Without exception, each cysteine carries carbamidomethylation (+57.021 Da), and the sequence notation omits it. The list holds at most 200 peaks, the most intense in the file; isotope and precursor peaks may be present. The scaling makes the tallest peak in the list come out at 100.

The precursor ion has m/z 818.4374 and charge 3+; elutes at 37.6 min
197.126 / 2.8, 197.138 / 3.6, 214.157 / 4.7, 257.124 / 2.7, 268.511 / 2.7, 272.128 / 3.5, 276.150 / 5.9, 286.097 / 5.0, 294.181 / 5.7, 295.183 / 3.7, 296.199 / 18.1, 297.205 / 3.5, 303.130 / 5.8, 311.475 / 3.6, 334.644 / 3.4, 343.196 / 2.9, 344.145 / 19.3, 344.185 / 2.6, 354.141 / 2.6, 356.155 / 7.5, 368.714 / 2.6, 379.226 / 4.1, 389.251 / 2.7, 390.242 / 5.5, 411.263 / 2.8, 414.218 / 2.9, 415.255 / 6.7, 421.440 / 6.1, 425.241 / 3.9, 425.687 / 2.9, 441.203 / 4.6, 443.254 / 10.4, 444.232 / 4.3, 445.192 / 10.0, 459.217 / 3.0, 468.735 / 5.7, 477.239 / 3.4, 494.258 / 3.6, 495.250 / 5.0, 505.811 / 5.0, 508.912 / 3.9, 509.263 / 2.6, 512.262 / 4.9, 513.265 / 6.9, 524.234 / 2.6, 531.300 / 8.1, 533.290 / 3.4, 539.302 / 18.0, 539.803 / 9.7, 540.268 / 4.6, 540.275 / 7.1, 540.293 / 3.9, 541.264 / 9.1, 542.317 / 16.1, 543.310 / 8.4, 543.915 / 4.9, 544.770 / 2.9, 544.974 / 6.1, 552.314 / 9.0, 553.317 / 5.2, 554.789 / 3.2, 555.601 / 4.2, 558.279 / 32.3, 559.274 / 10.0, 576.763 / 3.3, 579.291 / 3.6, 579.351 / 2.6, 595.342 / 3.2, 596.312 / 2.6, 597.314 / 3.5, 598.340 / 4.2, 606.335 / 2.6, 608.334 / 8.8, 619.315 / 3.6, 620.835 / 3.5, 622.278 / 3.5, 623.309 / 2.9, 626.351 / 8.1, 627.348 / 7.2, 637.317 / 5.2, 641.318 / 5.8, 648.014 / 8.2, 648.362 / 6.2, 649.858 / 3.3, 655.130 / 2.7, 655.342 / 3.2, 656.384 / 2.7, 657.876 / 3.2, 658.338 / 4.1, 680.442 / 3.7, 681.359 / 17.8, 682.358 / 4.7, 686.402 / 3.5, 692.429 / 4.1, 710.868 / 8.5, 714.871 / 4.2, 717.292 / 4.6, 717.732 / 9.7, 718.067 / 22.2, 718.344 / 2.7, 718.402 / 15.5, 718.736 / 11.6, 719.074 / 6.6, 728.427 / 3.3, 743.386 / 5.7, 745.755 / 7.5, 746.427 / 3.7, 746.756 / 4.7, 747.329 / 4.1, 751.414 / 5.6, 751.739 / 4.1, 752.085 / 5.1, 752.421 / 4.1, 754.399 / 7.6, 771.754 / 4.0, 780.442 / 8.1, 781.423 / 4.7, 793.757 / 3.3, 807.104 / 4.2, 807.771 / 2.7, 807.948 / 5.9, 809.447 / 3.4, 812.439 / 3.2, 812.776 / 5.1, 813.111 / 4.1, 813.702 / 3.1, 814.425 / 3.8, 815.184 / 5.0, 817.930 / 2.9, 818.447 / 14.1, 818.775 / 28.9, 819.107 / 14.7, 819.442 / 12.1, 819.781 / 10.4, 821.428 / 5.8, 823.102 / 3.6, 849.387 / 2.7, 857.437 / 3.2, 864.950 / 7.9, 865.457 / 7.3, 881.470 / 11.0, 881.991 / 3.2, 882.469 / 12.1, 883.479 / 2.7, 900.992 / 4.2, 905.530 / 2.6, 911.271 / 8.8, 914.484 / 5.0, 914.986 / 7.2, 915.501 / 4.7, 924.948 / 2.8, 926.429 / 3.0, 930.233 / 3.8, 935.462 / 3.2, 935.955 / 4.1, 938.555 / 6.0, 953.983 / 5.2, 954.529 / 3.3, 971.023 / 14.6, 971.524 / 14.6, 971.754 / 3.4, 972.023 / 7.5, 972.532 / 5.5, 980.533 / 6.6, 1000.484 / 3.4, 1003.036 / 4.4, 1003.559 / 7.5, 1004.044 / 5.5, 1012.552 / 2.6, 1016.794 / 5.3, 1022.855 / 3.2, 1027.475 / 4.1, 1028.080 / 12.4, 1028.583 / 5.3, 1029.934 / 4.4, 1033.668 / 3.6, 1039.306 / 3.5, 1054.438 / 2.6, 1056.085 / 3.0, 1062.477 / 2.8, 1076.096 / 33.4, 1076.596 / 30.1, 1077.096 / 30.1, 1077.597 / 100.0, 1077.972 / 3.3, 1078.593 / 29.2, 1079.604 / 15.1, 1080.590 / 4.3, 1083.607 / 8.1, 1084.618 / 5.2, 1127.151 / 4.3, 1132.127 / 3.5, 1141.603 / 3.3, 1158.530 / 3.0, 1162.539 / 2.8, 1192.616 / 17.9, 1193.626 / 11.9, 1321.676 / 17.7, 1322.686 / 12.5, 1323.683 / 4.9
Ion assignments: y2 +EK = 276.150 | y9 = 1083.607 | y9(2+) = 542.317 | y12(2+) +DVM = 714.871 | y15(2+) +DGK = 864.950 | y16(2+) +V = 914.484 | y17(2+) +L = 971.023 | y19(2+) +PI = 1076.096 | y19(3+) = 717.732 | y20(3+) +T = 751.414 | b3 +SNT = 303.130 | b5 +PI = 513.265 | b6 +L = 626.351 | y11-H2O(2+) = 648.362 | b5-H2O = 495.250 | b6-H2O = 608.334 | b20-H2O(2+) = 1080.590 | p-H2O(3+) = 812.439 | y19(3+) isotope = 718.067 | y19(3+) 2nd isotope = 718.402 | y19(3+) 3rd isotope = 718.736 | p-H2O(3+) isotope = 812.776 | p-H2O(3+) 2nd isotope = 813.111 | y15(2+) isotope = 865.457 | y16(2+) isotope = 914.986 | y17(2+) isotope = 971.524 | y17(2+) 2nd isotope = 972.023 | y17(2+) 3rd isotope = 972.532 | y19(2+) isotope = 1076.596 | y19(2+) 2nd isotope = 1077.096 | y9 isotope = 1084.618
Peptide matches:
- SNTPILVDGKDVMPEVNRVLEK | high
PTMs: none | Molecular formula: C106H181N29O35S | Calculated mass: 2452.2996 Da | Bond coverage: 8 of 21 | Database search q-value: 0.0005 | Neutral mass: 2452.290 Da | Order not fixed by the main ion series: S1-N2, P4-I5, D8-K10, D11-M13, P14-L20, E21-K22
Likely interfering peptide: LTVEDPVTVEYITR, charge 2, m/z 817.94; its peaks: y3 = 389.251 | y4 = 552.314 | b5 = 558.279 | y5 = 681.359 | b7 = 754.399 | y7 = 881.470 | y8 = 980.533 | y9 = 1077.597 | y10 = 1192.616

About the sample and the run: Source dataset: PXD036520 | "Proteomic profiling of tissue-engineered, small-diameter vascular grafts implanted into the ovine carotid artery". The sample was sourced from Ovis aries. Protease used: trypsin. Tandem mass spectra were obtained on timsTOF Pro.